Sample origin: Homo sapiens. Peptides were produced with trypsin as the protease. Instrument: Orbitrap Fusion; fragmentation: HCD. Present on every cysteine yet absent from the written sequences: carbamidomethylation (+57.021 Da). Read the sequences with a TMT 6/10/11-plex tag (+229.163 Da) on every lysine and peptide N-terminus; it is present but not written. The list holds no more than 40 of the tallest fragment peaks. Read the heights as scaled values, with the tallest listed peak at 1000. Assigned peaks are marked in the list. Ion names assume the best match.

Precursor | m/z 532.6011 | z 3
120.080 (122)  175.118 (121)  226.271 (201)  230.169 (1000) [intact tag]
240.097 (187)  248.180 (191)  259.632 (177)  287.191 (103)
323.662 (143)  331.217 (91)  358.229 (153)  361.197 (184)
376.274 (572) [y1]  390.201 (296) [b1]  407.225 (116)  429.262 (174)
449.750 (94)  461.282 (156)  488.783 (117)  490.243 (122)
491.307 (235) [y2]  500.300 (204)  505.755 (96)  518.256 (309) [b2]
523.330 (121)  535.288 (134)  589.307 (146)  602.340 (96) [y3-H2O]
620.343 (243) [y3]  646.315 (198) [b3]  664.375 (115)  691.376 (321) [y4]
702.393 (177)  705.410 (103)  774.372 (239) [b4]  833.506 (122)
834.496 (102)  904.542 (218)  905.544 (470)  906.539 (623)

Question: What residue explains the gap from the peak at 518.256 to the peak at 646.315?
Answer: The match is glutamine (Q): gap 128.059, residue mass 128.059.

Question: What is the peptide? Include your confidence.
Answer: CQQQMAEDK
P(correct): 99%

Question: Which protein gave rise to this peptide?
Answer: NF-kappa-B essential modulator (IKBKG, Q9Y6K9), residues 131 to 139.

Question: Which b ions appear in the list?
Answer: b1, b2, b3 and b4.